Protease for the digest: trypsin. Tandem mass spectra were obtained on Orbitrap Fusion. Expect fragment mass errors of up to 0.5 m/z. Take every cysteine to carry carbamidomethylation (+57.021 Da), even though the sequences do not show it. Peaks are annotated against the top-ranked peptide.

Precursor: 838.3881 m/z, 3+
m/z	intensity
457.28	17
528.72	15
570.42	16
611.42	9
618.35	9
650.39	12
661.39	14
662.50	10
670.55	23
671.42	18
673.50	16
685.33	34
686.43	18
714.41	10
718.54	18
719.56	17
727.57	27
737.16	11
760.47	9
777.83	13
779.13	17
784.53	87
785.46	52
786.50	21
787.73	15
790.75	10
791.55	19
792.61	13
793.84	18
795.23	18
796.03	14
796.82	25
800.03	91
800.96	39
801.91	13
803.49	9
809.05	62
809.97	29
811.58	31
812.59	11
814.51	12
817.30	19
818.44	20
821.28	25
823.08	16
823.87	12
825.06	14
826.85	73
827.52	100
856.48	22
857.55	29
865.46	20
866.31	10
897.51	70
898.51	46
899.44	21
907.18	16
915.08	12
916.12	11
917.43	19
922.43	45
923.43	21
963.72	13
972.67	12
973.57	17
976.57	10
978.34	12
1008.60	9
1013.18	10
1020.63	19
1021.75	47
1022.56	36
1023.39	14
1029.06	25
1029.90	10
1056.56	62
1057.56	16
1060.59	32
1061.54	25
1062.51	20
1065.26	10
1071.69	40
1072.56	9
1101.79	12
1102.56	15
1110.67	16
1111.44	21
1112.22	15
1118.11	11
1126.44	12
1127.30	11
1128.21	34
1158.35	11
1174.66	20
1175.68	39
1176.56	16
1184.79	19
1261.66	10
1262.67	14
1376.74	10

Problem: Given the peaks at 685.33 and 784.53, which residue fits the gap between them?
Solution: A gap of 99.20 fits valine (V), residue mass 99.07.

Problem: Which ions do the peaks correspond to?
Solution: y3 at 457.28 | y4 at 570.42 | y5 at 685.33 | y6 at 784.53 | y7 at 897.51 | y8 at 1060.59 | y9 at 1174.66 | y10 at 1261.66 | b8 at 922.43 | b12²⁺ at 670.55 | b13²⁺ at 727.57 | b14²⁺ at 809.05 | b15²⁺ at 865.46 | b16²⁺ at 915.08 | b17²⁺ at 972.67 | b18²⁺ at 1029.06 | b19²⁺ at 1110.67 | b14-H2O²⁺ at 800.03 | y5+i at 686.43 | y6+i at 785.46 | y7+i at 898.51 | b8+i at 923.43 | y8+i at 1061.54

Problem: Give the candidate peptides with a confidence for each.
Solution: M[+15.9949]DGDKPYVTDNSNYIVDLYFK, 99%

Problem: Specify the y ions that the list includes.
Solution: y3, y4, y5, y6, y7, y8, y9 and y10.

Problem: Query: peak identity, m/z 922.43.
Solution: For m/z 922.43, the assignment is b8: the first 8 residues (MDGDKPYV), charge 1+.

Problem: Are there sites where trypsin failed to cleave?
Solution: No site was missed.